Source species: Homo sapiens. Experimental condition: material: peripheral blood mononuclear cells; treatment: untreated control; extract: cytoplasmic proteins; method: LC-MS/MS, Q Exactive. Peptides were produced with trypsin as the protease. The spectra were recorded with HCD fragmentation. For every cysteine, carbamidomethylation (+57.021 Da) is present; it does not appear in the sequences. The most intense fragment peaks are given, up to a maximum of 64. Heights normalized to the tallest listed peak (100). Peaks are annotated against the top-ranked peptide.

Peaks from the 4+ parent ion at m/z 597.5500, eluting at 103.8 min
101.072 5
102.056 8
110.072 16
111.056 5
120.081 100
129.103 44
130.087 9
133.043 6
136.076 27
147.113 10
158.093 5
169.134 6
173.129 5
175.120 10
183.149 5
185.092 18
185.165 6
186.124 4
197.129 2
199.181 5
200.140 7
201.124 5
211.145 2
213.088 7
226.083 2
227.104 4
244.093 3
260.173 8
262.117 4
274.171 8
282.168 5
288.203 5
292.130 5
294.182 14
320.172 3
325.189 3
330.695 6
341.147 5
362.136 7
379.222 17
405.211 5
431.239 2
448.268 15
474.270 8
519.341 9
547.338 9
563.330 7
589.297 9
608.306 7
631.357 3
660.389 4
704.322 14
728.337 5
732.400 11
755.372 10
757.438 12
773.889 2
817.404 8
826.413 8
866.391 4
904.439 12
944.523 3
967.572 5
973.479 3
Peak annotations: y(1) +K 147.113, y(2) +F 294.182, y(5) +NAE 608.306, y(6) +F 755.372, y(7) +A 826.413, y(8) +F 973.479, b(2) +RY 320.172, b(3) +K 448.268, b(4) +V 547.338, b(4)^2+ 274.171, y(1)-H2O 129.103, y(1)-NH3 130.087, y(3)-H2O 405.211, b(3)-NH3 431.239, a(4) 519.341, internal-PEN 341.147, imm E 102.056, imm F 120.081, imm Y 136.076
Proposed peptide: RYKVPDGKPENEFAFNAEFK via the M+1 peak
Probability correct: 0.70
Lower-ranked matches: RYKVPDGKPEN[+0.9840]EFAFNAEFK [0.20]
The extra dalton could be deamidation or an isotope peak.
Organism: Homo sapiens | Neutral mass: 2386.171 Da (M+1 peak)